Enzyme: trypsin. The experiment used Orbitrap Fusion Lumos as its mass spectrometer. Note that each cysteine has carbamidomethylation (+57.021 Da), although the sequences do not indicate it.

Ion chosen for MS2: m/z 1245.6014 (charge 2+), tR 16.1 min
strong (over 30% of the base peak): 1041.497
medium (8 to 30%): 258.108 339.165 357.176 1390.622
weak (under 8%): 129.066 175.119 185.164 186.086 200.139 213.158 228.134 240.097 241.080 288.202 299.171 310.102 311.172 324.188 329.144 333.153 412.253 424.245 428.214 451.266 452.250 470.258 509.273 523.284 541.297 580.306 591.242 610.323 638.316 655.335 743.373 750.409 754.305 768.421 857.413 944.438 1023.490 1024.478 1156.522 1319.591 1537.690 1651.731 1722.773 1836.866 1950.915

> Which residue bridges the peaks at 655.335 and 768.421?
Gap: 113.086 | Match: leucine or isoleucine (L/I) | Residue mass: 113.084

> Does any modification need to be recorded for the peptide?
No, none.

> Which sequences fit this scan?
{"EQVLANLANFAYDPSNYEYLR": "confident, 99%"}

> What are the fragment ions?
y1 (175.119); int VL-CO (185.164); int AN (186.086); int QV-CO (200.139); int VL (213.158); int QV (228.134); b2-H2O (240.097); b2-NH3 (241.080); b2 (258.108); y2 (288.202); int LAN (299.171); int ANF (333.153); b3-H2O (339.165); b3 (357.176); int QVLA (412.253); y3 (451.266); b4-H2O (452.250); b4 (470.258); b5-H2O (523.284); b5 (541.297); y4 (580.306); int PSNYE (591.242); b6-NH3 (638.316); b6 (655.335); y5 (743.373); b7-H2O (750.409); int PSNYEY (754.305); b7 (768.421); y6 (857.413); y7 (944.438); y8-H2O (1023.490); y8-NH3 (1024.478); y8 (1041.497); y9 (1156.522); y10 (1319.591); y11 (1390.622); y12 (1537.690); y13 (1651.731); y14 (1722.773)

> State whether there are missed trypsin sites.
Missed sites: 0.

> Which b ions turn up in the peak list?
b2, b3, b4, b5, b6 and b7.

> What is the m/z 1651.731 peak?
Identity of m/z 1651.731: y13 - the last 13 residues (NFAYDPSNYEYLR), charge 1+.

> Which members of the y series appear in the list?
y1, y2, y3, y4, y5, y6, y7, y8, y9, y10, y11, y12, y13 and y14.